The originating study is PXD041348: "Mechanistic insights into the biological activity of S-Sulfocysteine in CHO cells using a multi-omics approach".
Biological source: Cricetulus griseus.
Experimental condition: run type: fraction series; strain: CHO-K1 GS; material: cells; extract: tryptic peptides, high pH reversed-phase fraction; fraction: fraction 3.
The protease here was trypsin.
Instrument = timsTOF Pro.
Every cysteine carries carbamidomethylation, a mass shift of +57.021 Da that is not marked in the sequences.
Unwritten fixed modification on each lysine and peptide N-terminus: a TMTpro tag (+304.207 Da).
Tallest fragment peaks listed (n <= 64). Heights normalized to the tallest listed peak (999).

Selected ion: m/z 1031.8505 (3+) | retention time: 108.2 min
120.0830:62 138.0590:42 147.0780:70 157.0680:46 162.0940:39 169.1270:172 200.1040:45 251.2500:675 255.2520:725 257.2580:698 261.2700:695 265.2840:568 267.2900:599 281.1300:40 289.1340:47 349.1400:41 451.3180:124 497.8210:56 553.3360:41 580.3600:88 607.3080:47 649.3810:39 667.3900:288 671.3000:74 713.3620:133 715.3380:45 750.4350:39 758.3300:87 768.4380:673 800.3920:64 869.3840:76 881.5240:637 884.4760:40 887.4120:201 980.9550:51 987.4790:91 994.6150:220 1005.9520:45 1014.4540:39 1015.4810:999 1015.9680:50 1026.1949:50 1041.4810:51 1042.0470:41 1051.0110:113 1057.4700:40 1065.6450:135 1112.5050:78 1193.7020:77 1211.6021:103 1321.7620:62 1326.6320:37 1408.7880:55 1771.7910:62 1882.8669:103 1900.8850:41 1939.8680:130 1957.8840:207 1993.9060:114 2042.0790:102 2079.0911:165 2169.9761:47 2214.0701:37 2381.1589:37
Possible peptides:
- TFCSSQPVDSSGQSQGAALLTSEK	90%
Mods: only the fixed ones | Calculated monoisotopic mass: 3092.5581 Da | Explained intensity: 45% | Cleavages seen: 18 of 23 | Protein match: S1 RNA-binding domain-containing protein 1 (Srbd1, A0A9J7GYE9) | Neutral mass: 3092.530 Da | Order not fixed by the main ion series: T1-F2, P7-V8, S10-Q13
Explained peaks:
451.3180 y1
580.3600 y2
667.3900 y3
768.4380 y4
881.5240 y5
994.6150 y6
1065.6450 y7
1193.7020 y9
1321.7620 y10
1408.7880 y11
884.4760 y15^2+
2079.0911 y18
553.3360 b2
713.3620 b3
800.3920 b4
887.4120 b5
1015.4810 b6
1211.6021 b8
1326.6320 b9
1900.8850 b15
1957.8840 b16
649.3810 y3-H2O
750.4350 y4-H2O
1882.8669 b15-H2O
1939.8680 b16-H2O
1026.1949 precursor-NH3^3+
200.1040 internal-GAA
120.0830 Imm-F